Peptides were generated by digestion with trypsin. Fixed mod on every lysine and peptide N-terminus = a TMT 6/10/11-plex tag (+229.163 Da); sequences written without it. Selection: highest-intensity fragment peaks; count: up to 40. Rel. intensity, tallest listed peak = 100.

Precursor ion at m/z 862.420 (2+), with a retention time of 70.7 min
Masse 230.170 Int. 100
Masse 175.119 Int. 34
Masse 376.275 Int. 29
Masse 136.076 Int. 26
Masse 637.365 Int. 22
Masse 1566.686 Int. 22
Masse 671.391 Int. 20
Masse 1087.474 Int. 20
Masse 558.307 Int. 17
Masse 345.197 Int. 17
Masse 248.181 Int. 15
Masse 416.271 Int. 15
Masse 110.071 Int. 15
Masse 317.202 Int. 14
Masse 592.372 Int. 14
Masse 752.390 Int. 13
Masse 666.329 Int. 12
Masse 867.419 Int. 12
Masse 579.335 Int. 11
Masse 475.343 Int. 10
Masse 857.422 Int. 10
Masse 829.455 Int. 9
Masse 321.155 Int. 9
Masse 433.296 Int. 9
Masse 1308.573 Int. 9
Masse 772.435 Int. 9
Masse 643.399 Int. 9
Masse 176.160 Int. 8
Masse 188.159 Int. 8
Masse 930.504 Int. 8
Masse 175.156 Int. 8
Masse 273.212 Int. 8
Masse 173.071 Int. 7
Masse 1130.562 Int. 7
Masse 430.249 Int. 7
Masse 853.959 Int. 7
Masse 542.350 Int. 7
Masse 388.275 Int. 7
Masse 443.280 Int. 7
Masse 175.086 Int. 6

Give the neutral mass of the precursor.
Result 1722.825 Da; calc: (m/z − 1.00728) × 2.

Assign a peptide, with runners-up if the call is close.
* SVYYDDDVSLYR: 0.99

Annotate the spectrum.
175.119 (y1 +R), 637.365 (y5), 752.390 (y6 +D), 867.419 (y7 +D), 1308.573 (y10 +YYD), 317.202 (b1 +S), 416.271 (b2 +V), 579.335 (b3 +Y), 857.422 (b5 +YD), 1087.474 (b7 +DD), 321.155 (y2-NH3), 388.275 (a2), 136.076 (imm(Y)), 230.170 (tag ion)

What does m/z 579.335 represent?
Ion: b3. m/z: 579.335. Corresponds to the first 3 residues (SVY), charge 1+.

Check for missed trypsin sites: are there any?
Zero.